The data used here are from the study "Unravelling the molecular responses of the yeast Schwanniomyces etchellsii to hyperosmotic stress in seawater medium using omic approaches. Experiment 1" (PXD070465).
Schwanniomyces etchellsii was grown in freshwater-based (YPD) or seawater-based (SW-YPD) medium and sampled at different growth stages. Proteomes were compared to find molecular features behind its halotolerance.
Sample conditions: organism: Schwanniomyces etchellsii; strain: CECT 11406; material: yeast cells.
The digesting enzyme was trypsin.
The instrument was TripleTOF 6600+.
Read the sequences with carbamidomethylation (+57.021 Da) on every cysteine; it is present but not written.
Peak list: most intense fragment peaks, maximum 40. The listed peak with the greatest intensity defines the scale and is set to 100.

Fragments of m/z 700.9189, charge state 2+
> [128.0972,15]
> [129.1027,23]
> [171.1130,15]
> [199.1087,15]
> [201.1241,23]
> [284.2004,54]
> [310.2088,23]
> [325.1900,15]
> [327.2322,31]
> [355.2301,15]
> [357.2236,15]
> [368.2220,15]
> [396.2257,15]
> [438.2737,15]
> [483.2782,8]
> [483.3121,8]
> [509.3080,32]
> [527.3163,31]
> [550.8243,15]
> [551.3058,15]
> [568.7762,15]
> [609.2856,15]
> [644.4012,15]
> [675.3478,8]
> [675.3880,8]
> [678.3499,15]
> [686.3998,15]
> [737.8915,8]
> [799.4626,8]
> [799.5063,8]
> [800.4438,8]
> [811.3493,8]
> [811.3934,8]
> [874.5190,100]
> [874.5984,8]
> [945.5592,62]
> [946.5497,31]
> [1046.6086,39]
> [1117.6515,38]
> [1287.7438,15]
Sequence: LGLATAPILFAWK - 0.99
Formula: C70H109N15O15
Calculated mass: 1399.8228 Da
Precursor error: +0.3 ppm
Backbone bonds with an ion: 7 of 12
Observed mass: 1399.823 Da
Peaks accounted for:
> [128.0972,15] <unassigned>
> [129.1027,23] <y1-H2O>
> [171.1130,15] <b2>
> [199.1087,15] <unassigned>
> [201.1241,23] <unassigned>
> [284.2004,54] <b3>
> [310.2088,23] <unassigned>
> [325.1900,15] <unassigned>
> [327.2322,31] <unassigned>
> [355.2301,15] <b4>
> [357.2236,15] <unassigned>
> [368.2220,15] <unassigned>
> [396.2257,15] <unassigned>
> [438.2737,15] <b5-H2O>
> [483.2782,8] <unassigned>
> [483.3121,8] <unassigned>
> [509.3080,32] <b6-H2O>
> [527.3163,31] <b6>
> [550.8243,15] <unassigned>
> [551.3058,15] <y4>
> [568.7762,15] <unassigned>
> [609.2856,15] <unassigned>
> [644.4012,15] <unassigned>
> [675.3478,8] <unassigned>
> [675.3880,8] <unassigned>
> [678.3499,15] <unassigned>
> [686.3998,15] <unassigned>
> [737.8915,8] <unassigned>
> [799.4626,8] <unassigned>
> [799.5063,8] <unassigned>
> [800.4438,8] <unassigned>
> [811.3493,8] <unassigned>
> [811.3934,8] <unassigned>
> [874.5190,100] <y7>
> [874.5984,8] <unassigned>
> [945.5592,62] <y8>
> [946.5497,31] <unassigned>
> [1046.6086,39] <y9>
> [1117.6515,38] <y10>
> [1287.7438,15] <y12>